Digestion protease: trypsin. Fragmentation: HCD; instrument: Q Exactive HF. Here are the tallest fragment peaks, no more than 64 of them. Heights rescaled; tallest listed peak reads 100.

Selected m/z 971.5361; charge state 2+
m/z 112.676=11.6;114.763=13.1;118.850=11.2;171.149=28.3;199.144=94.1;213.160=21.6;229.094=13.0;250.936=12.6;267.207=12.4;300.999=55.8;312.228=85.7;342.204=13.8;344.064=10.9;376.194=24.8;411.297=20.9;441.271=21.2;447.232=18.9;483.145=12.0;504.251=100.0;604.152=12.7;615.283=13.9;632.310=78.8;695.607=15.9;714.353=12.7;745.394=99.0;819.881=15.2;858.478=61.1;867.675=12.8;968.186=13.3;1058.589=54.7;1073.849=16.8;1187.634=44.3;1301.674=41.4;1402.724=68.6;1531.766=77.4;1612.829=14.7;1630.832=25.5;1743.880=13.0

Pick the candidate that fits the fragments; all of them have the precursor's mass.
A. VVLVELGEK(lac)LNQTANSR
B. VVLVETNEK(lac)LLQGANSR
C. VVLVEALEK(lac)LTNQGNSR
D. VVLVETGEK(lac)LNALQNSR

It is B, VVLVETNEK(lac)LLQGANSR.

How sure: 0.90
Interpreted peaks: 171.149 (a2); 199.144 (b2); 213.160 (int(VL)); 312.228 (b3); 342.204 (int(LVE)); 376.194 (y3); 411.297 (b4); 441.271 (int(VLVE)); 447.232 (y4); 504.251 (y5); 615.283 (y6-NH3); 632.310 (y6); 745.394 (y7); 858.478 (y8); 1058.589 (y9); 1187.634 (y10); 1301.674 (y11); 1402.724 (y12); 1531.766 (y13); 1612.829 (y14-H2O); 1630.832 (y14)